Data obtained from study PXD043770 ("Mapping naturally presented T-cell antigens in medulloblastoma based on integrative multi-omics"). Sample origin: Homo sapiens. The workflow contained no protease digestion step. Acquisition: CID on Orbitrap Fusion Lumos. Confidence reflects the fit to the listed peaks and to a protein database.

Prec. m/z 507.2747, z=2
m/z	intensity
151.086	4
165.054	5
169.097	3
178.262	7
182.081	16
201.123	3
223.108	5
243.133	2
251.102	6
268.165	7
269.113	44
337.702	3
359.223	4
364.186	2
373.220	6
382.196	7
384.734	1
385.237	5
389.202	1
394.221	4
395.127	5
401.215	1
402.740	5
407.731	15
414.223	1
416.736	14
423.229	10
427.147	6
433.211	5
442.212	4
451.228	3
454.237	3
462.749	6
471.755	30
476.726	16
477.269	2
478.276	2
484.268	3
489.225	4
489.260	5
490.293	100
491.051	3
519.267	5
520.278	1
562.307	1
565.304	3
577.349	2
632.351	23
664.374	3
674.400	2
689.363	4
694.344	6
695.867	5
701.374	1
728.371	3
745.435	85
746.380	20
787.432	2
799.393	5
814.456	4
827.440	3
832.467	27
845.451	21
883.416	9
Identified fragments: 151.09 (b2-H2O), 169.10 (b2), 182.08 (y1), 201.12 (internal LS), 251.10 (y2-H2O), 268.17 (b3), 269.11 (y2), 364.19 (y3-H2O), 373.22 (b8^2), 382.20 (y3), 407.73 (b9-H2O^2), 414.22 (y8-H2O^2), 416.74 (b9^2), 423.23 (y8^2), 462.75 (y9-H2O^2), 471.76 (y9^2), 477.27 (y4-H2O), 519.27 (b6), 632.35 (b7), 689.36 (y6), 728.37 (y7-H2O), 745.44 (b8), 746.38 (y7), 814.46 (b9-H2O), 827.44 (y8-H2O), 832.47 (b9), 845.45 (y8)
Putative peptide: APVGGHILSY
Probability: 99%
Modifications: none
Molecular formula: C47H72N12O13
Mass error: +0.7 ppm
Intensity explained: 60%
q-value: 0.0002